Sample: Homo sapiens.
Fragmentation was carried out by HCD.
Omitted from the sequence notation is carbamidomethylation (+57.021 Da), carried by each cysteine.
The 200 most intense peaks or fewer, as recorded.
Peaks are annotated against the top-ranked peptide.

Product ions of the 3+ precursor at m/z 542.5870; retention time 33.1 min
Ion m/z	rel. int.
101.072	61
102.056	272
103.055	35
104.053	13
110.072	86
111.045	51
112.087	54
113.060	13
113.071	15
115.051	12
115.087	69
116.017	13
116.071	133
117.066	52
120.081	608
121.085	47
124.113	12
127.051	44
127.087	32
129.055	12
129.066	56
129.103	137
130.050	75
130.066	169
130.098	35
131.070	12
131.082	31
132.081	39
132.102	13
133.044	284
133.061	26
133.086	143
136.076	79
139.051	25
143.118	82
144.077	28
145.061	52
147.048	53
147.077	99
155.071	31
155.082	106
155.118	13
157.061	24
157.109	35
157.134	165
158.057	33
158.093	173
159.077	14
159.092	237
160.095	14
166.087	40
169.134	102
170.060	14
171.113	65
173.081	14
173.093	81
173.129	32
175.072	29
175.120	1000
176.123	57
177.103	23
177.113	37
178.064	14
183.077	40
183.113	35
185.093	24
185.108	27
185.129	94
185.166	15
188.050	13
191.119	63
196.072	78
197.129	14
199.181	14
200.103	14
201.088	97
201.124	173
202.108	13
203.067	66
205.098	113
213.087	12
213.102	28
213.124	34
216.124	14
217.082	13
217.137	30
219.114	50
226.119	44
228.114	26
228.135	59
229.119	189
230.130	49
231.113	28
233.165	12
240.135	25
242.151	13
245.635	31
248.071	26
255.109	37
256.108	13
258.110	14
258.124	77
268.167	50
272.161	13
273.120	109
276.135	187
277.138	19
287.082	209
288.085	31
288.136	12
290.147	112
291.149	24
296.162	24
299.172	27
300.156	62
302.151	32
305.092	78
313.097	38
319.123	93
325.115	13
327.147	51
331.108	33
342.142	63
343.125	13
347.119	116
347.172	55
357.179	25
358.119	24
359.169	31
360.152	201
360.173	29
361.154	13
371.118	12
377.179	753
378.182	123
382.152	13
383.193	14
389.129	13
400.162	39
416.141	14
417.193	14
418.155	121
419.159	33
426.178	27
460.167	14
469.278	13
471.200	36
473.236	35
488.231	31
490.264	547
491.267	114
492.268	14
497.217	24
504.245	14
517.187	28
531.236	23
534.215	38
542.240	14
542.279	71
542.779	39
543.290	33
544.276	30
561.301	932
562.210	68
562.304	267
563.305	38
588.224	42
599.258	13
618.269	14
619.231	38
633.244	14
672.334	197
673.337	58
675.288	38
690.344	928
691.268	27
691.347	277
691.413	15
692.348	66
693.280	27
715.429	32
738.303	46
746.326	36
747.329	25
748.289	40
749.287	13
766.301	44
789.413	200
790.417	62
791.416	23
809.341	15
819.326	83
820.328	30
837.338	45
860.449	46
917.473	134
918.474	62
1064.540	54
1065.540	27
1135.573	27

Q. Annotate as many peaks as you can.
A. 101.072 = int. GA-CO; 102.056 = imm. E; 112.087 = imm. R-NH3; 117.066 = a2; 120.081 = imm. F; 121.085 = imm. F isotope; 127.051 = b2-H2O; 129.066 = int. GA; 133.044 = imm. C(cam); 143.118 = int. AV-CO; 145.061 = b2; 157.109 = y1-H2O; 157.134 = int. AI-CO; 158.093 = y1-NH3; 159.092 = imm. W; 160.095 = imm. W isotope; 171.113 = int. AV; 173.093 = int. EA-CO; 173.129 = int. IS-CO; 175.072 = int. SD-CO; 175.120 = y1; 176.123 = y1 isotope; 177.103 = int. FG-CO; 183.077 = int. EA-H2O; 183.113 = int. IS-H2O; 185.129 = int. AI; 191.119 = int. AF-CO; 201.088 = int. EA; 201.124 = int. IS; 203.067 = int. SD; 205.098 = int. FG; 219.114 = int. AF; 228.135 = int. GAV; 229.119 = int. VE; 230.130 = int. WA-CO; 245.635 = y4²⁺; 248.071 = int. SC; 258.124 = int. WA; 272.161 = int. AIS; 273.120 = y2-NH3; 276.135 = int. AFG; 277.138 = int. AFG isotope; 287.082 = b3-H2O; 288.085 = b3-H2O isotope; 290.147 = y2; 291.149 = y2 isotope; 300.156 = int. AVE; 305.092 = b3; 319.123 = int. CW-CO; 347.119 = int. CW; 347.172 = int. AFGA; 357.179 = int. GAVE; 359.169 = y3-H2O; 360.152 = y3-NH3; 361.154 = y3-NH3 isotope; 377.179 = y3; 378.182 = y3 isotope; 418.155 = int. CWA; 419.159 = int. CWA isotope; 473.236 = y4-NH3; 490.264 = y4; 491.267 = y4 isotope; 492.268 = y4 2nd isotope; 534.215 = a5; 544.276 = y5-NH3; 561.301 = y5; 562.210 = b5; 562.304 = y5 isotope; 563.305 = y5 2nd isotope; 672.334 = y6-H2O; 673.337 = y6-H2O isotope; 690.344 = y6; 691.268 = b6-H2O; 691.347 = y6 isotope; 692.348 = y6 2nd isotope; 738.303 = a7; 748.289 = b7-H2O; 749.287 = b7-H2O isotope; 766.301 = b7; 789.413 = y7; 790.417 = y7 isotope; 791.416 = y7 2nd isotope; 809.341 = a8; 819.326 = b8-H2O; 820.328 = b8-H2O isotope; 837.338 = b8; 860.449 = y8; 917.473 = y9; 918.474 = y9 isotope; 1064.540 = y10; 1065.540 = y10 isotope; 1135.573 = y11

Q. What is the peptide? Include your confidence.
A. GSCWAFGAVEAISDR 0.99